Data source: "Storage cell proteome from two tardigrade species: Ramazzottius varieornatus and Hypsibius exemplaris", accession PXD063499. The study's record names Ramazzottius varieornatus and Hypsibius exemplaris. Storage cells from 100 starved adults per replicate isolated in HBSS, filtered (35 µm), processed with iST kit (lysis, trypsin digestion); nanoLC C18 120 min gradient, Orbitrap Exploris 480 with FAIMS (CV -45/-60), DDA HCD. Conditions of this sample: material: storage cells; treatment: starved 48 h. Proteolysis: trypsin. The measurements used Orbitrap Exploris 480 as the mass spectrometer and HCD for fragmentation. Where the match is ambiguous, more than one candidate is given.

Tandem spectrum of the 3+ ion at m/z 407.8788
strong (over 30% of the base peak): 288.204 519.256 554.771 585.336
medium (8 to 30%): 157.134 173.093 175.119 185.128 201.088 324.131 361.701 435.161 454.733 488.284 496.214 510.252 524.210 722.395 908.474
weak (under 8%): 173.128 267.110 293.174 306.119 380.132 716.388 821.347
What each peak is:
  175.12 y1
  288.20 y2
  488.28 y4
  585.34 y5
  293.17 y5++
  722.40 y6
  361.70 y6++
  454.73 y8++
  519.26 y9++
  554.77 y10++
  185.13 b2
  510.25 y9-H2O++
  157.13 a2
  173.09 int AE-CO
  201.09 int AE
  267.11 int EH
  306.12 int GEH-H2O
  324.13 int GEH
Likeliest peptide: IAEGEHPAEIR 99%
Modifications: none
Mass error: -0.3 ppm
Matched intensity: 85%
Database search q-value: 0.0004
From protein: dolichyl-diphosphooligosaccharide--protein glycotransferase (BV898_00115, A0A1W0XES3)
Species: Hypsibius exemplaris